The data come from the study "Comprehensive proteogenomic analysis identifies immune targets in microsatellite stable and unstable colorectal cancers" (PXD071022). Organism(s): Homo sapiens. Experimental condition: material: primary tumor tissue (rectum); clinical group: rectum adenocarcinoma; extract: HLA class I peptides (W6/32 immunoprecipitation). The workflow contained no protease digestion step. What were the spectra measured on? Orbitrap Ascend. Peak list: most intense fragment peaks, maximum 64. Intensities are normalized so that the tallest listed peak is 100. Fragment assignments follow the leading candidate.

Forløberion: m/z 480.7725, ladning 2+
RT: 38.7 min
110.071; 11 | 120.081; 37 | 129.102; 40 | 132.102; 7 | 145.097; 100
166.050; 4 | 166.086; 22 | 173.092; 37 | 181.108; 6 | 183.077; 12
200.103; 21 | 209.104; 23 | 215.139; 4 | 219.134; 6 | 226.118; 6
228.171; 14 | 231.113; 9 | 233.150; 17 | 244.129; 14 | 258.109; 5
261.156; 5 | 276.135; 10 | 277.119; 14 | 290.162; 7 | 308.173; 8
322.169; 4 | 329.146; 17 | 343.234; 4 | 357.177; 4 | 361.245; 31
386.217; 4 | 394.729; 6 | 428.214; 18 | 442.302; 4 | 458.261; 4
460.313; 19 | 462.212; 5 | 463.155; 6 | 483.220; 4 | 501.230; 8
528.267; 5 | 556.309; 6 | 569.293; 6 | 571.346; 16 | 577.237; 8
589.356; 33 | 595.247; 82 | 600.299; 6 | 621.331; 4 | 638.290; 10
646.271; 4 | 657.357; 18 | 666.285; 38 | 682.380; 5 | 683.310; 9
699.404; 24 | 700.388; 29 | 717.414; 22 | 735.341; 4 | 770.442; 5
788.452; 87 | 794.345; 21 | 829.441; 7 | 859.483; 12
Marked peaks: y1 at 132.102; y2 at 233.150; y3 at 361.245; y4 at 460.313; y5 at 589.356; y6 at 717.414; y7 at 788.452; y7²⁺ at 394.729; y8 at 859.483; b2 at 173.092; b3 at 244.129; b5 at 501.230; b6 at 600.299; b8 at 829.441; y2-H2O at 215.139; y3-H2O at 343.234; y4-H2O at 442.302; y5-H2O at 571.346; y6-H2O at 699.404; y6-NH3 at 700.388; y7-H2O at 770.442; y7-NH3²⁺ at 386.217; b3-H2O at 226.118; b5-H2O at 483.220; a2 at 145.097; internal AQ at 200.103; internal VK at 228.171; internal QE at 258.109; internal AQE at 329.146; internal QEV at 357.177; internal AQEV at 428.214; internal EVKT at 458.261
Leading candidate: TAAQEVKTL
Reliability: almost certain, 99%
PTMs: none | Monoisotopic mass: 959.5288 Da | Precursor mass error: +1.8 ppm | Explained intensity: 57% | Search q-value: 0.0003 | Protein match: Protein RCC2 (RCC2, Q9P258) | Protein positions: 473-481 | Species: Homo sapiens
Likely co-fragmented peptide: HAVGDDAQF [z=2] - y1 at 166.086; b2 at 209.104; b3 at 308.173; b6 at 595.247; b7 at 666.285; b8 at 794.345